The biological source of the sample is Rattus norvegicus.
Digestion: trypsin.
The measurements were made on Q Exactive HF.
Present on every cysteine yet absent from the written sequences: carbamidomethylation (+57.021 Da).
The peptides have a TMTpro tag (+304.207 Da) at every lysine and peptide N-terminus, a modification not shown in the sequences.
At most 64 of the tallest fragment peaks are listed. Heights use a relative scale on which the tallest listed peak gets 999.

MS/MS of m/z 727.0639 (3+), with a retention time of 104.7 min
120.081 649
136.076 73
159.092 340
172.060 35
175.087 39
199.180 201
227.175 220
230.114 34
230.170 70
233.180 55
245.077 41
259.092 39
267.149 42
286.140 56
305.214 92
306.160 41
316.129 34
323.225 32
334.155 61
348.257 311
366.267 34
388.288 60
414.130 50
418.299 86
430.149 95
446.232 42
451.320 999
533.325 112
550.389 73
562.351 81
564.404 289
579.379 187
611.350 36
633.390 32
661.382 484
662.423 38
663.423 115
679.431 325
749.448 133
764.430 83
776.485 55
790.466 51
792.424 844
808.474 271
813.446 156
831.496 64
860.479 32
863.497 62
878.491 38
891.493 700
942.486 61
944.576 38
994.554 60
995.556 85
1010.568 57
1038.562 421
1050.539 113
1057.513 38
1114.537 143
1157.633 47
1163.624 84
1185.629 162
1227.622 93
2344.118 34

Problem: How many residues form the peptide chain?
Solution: Residue count: 12.

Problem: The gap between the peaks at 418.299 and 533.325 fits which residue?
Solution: A difference of 115.026 is observed; it matches aspartate (D), residue mass 115.027.

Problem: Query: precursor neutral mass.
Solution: 2178.170 Da, which is the difference m/z − 1.00728 multiplied by 3.

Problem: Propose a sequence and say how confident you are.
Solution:
1. LDQMVFFWEDIK, 99%

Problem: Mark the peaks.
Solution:
120.081	Imm-F
159.092	Imm-W
245.077	int ED
305.214	whole tag
306.160	int FW-CO
316.129	int WE
334.155	int FW
418.299	b1
451.320	y1
533.325	b2
564.404	y2
633.390	a3
661.382	b3
679.431	y3
764.430	a4
790.466	y4-H2O
792.424	b4
808.474	y4
863.497	a5
891.493	b5
994.554	y5
1010.568	a6
1038.562	b6
1157.633	a7
1185.629	b7

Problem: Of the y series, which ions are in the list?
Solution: y1, y2, y3, y4 and y5.

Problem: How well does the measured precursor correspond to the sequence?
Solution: Theoretical m/z 727.0633; mass error +0.8 ppm.

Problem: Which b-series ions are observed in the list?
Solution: b1, b2, b3, b4, b5, b6 and b7.

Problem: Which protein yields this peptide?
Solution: Microtubule-actin cross-linking factor 1 (Macf1, D3ZHV2), residues 4020 to 4031.